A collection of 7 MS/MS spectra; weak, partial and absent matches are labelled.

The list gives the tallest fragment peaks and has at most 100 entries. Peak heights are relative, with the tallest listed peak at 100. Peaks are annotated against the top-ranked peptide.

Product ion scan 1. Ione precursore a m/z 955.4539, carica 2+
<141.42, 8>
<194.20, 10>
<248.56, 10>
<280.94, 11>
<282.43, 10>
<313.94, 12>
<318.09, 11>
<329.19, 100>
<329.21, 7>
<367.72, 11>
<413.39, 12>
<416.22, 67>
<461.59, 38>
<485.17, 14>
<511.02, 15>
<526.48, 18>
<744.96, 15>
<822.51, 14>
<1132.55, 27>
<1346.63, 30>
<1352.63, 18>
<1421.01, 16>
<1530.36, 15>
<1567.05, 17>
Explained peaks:
  329.19 y3
  416.22 y4
  1132.55 y11
  1346.63 y13-CH4SO
Sequence: EGVTLMM(+15.99)SDSTNVLSPGR
Confidence in the match: 40%
Not ruled out: EGVTLM(+15.99)MSDSTNVLSPGR 20%
Positional isomers that this scan does not fully resolve.

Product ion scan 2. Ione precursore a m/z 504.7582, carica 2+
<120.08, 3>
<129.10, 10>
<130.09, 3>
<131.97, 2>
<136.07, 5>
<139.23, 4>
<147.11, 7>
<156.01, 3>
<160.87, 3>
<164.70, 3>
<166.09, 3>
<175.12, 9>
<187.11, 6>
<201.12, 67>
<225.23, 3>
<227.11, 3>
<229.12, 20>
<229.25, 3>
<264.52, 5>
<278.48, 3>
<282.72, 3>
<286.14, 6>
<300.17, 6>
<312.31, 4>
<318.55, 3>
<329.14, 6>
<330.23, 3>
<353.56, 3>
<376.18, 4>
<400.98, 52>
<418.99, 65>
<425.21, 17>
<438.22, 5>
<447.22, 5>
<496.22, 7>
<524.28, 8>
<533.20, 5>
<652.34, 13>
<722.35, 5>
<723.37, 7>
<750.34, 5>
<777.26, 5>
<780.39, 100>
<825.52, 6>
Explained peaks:
  136.07 imm Y
  175.12 y1
  187.11 int(VS)
  201.12 a2
  229.12 b2
  286.14 b3
  425.21 y3
  524.28 y4
  652.34 y5
  723.37 y6
  780.39 y7
Sequence: DLGAQVSYR
Confidence in the match: 99%
Explained intensity: 51%; Cleavages seen: 6 of 8

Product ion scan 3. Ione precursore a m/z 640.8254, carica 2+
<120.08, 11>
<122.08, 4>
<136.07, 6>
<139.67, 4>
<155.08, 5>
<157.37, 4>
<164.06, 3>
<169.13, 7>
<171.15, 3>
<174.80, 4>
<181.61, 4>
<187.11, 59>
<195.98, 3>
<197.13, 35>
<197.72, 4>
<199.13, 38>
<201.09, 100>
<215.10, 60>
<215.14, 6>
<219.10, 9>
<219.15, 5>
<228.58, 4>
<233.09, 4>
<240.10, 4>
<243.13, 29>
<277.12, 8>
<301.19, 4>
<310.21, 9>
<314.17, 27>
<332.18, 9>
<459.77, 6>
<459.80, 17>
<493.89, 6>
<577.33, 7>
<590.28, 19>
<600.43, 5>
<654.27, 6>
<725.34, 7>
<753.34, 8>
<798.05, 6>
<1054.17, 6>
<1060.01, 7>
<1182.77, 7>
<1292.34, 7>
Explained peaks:
  120.08 imm F
  136.07 imm Y
  169.13 int(PV-CO)
  187.11 a2
  197.13 int(PV)
  201.09 y2-H2O
  215.10 b2
  215.14 int(IE-CO)
  219.10 y2
  243.13 int(IE)
  277.12 int(FE)
  310.21 int(PVI)
  314.17 b3
  332.18 y3
  590.28 b5
  753.34 b6
Sequence: DVVFEYPVIEA
Confidence in the match: 99%
Explained intensity: 69%; Cleavages seen: 6 of 10; Protein: Small ribosomal subunit protein eS7y (RPS7B, Q9M885); Protein positions: 181-191

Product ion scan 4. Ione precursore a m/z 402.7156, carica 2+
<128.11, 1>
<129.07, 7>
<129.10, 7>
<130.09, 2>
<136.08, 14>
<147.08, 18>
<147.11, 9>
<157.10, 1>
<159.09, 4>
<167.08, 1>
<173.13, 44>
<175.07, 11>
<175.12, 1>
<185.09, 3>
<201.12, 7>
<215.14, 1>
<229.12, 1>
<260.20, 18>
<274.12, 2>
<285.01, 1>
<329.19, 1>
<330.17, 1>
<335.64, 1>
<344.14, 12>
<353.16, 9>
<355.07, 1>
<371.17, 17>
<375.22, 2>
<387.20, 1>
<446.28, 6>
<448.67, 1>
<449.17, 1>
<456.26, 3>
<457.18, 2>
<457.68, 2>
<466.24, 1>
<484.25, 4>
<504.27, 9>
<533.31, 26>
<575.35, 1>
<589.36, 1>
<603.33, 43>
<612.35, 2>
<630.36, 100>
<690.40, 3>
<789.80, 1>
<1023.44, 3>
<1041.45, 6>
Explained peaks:
  129.10 y1-H2O
  130.09 y1-NH3
  147.08 a2
  147.11 y1
  157.10 int(SP-CO)
  159.09 imm W
  167.08 int(SP-H2O)
  175.07 b2
  185.09 int(SP)
  260.20 y2
  274.12 int(SW)
  353.16 int(PSW-H2O)
  371.17 int(PSW)
  387.20 int(SWL)
  446.28 y3
  484.25 int(PSWL)
  533.31 y4
  612.35 y5-H2O
  630.36 y5
Sequence: SSPSWLK
Confidence in the match: 99%
Explained intensity: 58%; Cleavages seen: 5 of 6

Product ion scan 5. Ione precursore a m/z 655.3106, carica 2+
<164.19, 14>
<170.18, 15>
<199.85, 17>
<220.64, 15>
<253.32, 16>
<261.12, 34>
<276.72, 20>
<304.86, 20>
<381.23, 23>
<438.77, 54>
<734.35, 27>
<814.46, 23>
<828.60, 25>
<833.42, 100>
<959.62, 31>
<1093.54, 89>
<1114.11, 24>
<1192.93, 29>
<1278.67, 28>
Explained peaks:
  734.35 y6
  833.42 y7
  1093.54 y9
Sequence: SEPYVTEDELK
Confidence in the match: 90%
Explained intensity: 36%; Cleavages seen: 3 of 10

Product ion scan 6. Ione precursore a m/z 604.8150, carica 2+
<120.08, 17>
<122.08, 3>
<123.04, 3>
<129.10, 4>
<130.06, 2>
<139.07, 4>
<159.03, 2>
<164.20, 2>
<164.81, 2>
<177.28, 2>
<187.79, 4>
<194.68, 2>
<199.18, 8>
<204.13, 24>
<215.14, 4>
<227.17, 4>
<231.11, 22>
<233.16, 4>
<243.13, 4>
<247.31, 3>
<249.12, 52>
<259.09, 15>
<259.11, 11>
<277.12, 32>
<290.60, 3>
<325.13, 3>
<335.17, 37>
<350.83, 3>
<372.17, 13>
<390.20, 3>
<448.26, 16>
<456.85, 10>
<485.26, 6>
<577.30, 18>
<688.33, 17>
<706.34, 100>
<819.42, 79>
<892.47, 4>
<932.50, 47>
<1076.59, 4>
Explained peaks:
  120.08 imm F
  129.10 y1-H2O
  199.18 int(LI-CO)
  204.13 y2
  215.14 int(IE-CO)
  227.17 int(LI)
  243.13 int(IE)
  249.12 a2
  259.09 int(EE)
  259.11 b2-H2O
  277.12 b2
  335.17 y3
  372.17 int(IEE)
  390.20 b3
  448.26 y4
  485.26 int(LIEE)
  577.30 y5
  688.33 y6-H2O
  706.34 y6
  819.42 y7
  932.50 y8
Sequence: EFLIEEIMGK
Confidence in the match: 99%
Explained intensity: 86%; Cleavages seen: 7 of 9

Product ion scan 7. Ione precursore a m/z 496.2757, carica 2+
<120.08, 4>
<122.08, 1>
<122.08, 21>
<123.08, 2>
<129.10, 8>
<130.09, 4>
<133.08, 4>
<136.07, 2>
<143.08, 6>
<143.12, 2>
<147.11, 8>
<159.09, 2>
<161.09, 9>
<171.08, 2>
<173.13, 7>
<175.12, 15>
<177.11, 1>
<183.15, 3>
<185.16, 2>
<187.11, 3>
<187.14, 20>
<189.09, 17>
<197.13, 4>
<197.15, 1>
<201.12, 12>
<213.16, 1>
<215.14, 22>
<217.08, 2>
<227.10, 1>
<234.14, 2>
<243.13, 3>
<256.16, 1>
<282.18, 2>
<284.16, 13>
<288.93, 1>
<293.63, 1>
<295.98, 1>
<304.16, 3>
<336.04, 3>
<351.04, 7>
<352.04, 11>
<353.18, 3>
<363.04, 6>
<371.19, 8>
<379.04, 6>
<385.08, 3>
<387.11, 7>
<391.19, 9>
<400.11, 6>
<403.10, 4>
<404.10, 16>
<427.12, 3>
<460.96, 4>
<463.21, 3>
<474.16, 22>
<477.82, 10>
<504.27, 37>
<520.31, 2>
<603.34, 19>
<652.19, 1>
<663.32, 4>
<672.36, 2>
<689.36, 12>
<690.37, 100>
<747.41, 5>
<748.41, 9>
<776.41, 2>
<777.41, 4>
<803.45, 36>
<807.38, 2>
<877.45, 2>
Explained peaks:
  161.09 a2
  171.08 b2-H2O
  173.13 int(IS-CO)
  175.12 y1
  185.16 int(VL-CO)
  187.11 int(SV)
  187.14 int(TI-CO)
  189.09 b2
  197.13 int(TI-H2O)
  201.12 int(IS)
  213.16 int(VL)
  215.14 int(TI)
  217.08 int(SE)
  284.16 b3-H2O
  304.16 y2
  371.19 b4-H2O
  391.19 y3
  504.27 y4
  603.34 y5
  672.36 y6-H2O
  690.37 y6
  803.45 y7
Sequence: STISVLSER
Confidence in the match: 99%
Explained intensity: 59%; Cleavages seen: 7 of 8

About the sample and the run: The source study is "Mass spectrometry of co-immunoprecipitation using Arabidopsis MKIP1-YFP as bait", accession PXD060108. The material is from Arabidopsis thaliana. The enzyme used for digestion was trypsin. Tandem mass spectra were obtained on Q Exactive. Peaks come from MaxQuant's processed lists, in which most multiply charged fragments are given as 1+.